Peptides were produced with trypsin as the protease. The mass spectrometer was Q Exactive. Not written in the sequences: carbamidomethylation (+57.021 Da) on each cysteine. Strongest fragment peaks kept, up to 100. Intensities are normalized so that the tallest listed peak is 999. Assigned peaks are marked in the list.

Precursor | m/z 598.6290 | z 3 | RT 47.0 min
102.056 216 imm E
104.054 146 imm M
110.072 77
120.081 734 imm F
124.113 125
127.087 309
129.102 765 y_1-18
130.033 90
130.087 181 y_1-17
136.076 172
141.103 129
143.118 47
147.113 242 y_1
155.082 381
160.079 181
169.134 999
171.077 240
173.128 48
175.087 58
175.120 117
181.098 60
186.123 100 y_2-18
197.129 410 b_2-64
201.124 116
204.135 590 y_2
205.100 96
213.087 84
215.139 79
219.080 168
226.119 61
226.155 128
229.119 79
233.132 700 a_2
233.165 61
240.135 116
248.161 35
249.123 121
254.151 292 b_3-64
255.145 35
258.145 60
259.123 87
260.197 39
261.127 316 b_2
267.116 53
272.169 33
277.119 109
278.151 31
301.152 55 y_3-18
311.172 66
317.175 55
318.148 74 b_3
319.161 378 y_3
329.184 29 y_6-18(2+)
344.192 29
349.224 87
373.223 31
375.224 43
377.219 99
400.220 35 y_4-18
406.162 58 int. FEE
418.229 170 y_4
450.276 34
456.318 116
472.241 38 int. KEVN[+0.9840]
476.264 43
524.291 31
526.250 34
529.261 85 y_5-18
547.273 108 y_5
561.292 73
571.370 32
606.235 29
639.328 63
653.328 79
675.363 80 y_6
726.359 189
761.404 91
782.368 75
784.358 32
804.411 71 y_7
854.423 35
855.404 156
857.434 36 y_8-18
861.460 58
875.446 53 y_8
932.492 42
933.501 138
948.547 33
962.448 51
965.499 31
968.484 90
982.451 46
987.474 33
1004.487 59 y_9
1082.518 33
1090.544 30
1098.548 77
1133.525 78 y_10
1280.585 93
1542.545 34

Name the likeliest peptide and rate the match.
M[+15.9949]LGPVFEEAEKEVN[+0.9840]GK
Assignment confidence: 99%